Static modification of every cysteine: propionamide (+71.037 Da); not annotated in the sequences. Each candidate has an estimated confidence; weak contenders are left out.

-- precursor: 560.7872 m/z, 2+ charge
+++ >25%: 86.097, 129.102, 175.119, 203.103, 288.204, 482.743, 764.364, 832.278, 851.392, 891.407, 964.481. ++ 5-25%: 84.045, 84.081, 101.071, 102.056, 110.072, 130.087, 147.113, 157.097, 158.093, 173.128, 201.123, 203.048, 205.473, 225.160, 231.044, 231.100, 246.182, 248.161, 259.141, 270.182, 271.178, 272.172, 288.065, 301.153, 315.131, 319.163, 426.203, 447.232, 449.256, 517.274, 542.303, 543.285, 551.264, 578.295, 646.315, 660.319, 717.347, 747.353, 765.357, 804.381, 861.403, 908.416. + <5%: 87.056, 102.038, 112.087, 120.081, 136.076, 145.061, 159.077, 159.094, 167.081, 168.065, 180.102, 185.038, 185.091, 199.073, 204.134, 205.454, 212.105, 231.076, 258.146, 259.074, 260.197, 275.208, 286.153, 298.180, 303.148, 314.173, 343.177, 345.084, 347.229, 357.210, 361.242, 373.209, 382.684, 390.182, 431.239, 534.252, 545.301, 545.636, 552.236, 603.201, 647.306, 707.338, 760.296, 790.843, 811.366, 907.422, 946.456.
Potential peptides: {"GVLSGEECKK": "almost certain"}
Monoisotopic mass: 1119.5594 Da
Mass error: +0.4 ppm
Matched intensity: 43%
Bonds covered: 8 of 9
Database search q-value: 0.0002
Source protein: Fanconi anemia group I protein (FANCI, Q9NVI1)
Protein positions: 149-158
Taxon: Homo sapiens
Annotated peaks: 147.113 y1, 275.208 y2, 449.256 y3, 578.295 y4, 707.338 y5, 764.364 y6, 382.684 y6++, 851.392 y7, 426.203 y7++, 964.481 y8, 482.743 y8++, 157.097 b2, 270.182 b3, 357.210 b4, 543.285 b6, 130.087 y1-NH3, 946.456 y8-H2O, 129.102 a2, 258.146 internal LSG, 84.045 Imm-E-H2O, 84.081 Imm-K-NH3, 86.097 Imm-L/I, 102.056 Imm-E

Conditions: organism=Homo sapiens. The protease used was trypsin. Acquisition details: instrument Q Exactive HF, fragmentation HCD.